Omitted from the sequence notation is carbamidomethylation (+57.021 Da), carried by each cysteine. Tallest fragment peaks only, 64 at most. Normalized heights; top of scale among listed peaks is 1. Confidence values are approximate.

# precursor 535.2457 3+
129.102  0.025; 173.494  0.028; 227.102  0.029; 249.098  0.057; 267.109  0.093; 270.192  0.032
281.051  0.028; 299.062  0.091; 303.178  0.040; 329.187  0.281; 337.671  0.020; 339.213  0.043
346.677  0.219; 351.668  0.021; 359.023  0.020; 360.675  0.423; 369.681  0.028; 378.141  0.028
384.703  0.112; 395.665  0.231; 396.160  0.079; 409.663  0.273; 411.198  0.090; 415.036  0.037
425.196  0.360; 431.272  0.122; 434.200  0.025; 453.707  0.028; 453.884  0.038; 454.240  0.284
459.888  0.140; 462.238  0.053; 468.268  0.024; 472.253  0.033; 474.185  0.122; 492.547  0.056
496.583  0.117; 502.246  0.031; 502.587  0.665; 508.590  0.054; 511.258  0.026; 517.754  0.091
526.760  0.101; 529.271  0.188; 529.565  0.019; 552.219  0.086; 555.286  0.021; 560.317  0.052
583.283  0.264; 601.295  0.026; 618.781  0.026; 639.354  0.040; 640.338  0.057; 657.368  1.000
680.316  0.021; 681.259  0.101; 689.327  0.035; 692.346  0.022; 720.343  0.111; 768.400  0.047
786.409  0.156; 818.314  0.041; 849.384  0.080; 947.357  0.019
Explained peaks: 431.272 y3 +QRK | 560.317 y4 +E | 657.368 y5 +P | 329.187 y5++ | 786.409 y6 +E | 462.238 y7++ +H | 526.760 y8++ +E | 270.192 b2 +RL | 552.219 b4 +S[+79.9663]D | 681.259 b5 +E | 818.314 b6 +H | 409.663 b6++ | 947.357 b7 +E | 474.185 b7++ | 129.102 y1-H2O | 639.354 y5-H2O | 640.338 y5-NH3 | 768.400 y6-H2O | 384.703 y6-H2O++ | 517.754 y8-H2O++ | 618.781 y10-H3PO4++ | 339.213 b3-H3PO4 | 454.240 b4-H3PO4 | 583.283 b5-H3PO4 | 720.343 b6-H3PO4 | 360.675 b6-H3PO4++ | 849.384 b7-H3PO4 | 425.196 b7-H3PO4++ | 502.587 parent-H3PO4+++ | 529.565 parent-NH3+++ | 227.102 internal EP | 249.098 internal EH-H2O | 267.109 internal EH | 511.258 internal PEQR
Possible identities:
1. RLS[+79.9663]DEHEPEQRK: 0.99
Chemical formula: C62H103N22O26P | Calculated mass: 1602.7151 Da | Mass error: +0.1 ppm | Backbone bonds with an ion: 7 of 11 | Neutral mass: 1602.715 Da | Order not shown by the fragments: R1-L2, S3-D4, Q10-K12

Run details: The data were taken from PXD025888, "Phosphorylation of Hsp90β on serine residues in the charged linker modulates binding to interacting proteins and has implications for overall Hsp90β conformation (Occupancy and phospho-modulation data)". Taxonomy: Homo sapiens. The instrument was Orbitrap Fusion.